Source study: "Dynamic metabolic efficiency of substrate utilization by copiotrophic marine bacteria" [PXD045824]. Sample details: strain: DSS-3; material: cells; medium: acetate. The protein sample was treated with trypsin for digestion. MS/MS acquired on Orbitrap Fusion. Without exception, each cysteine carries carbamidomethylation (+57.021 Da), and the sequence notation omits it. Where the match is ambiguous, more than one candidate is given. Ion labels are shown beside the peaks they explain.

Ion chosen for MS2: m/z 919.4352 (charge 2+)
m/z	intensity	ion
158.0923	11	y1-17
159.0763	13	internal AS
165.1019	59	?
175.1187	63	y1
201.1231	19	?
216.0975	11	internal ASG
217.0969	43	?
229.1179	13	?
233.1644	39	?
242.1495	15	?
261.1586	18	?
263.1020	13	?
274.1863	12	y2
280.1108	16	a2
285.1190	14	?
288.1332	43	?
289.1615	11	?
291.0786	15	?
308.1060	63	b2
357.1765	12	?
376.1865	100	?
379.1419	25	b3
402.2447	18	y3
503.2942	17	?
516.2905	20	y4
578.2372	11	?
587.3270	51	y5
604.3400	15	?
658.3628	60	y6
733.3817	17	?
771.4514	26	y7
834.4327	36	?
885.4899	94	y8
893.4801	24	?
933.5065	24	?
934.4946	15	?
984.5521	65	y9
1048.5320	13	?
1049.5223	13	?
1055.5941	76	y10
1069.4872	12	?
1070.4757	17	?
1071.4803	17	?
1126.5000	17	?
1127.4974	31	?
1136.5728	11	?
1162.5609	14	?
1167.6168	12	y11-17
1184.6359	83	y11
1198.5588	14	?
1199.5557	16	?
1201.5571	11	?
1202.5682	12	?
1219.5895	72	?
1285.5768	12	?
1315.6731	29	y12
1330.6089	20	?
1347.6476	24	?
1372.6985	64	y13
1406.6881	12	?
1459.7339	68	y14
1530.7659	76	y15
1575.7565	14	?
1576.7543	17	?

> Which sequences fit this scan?
1. FCASGMEAVNLAANQVR | 99%
Further peaks fit a co-eluting peptide: IFDLQGNDVTETTLNR (2+, m/z 918.46): b2 261.1586, y2 289.1615, b3 376.1865, y4 503.2942, y5 604.3400, y6 733.3817, y7 834.4327, y9 1048.5320, y10 1162.5609, y11 1219.5895, y12 1347.6476, y14 1575.7565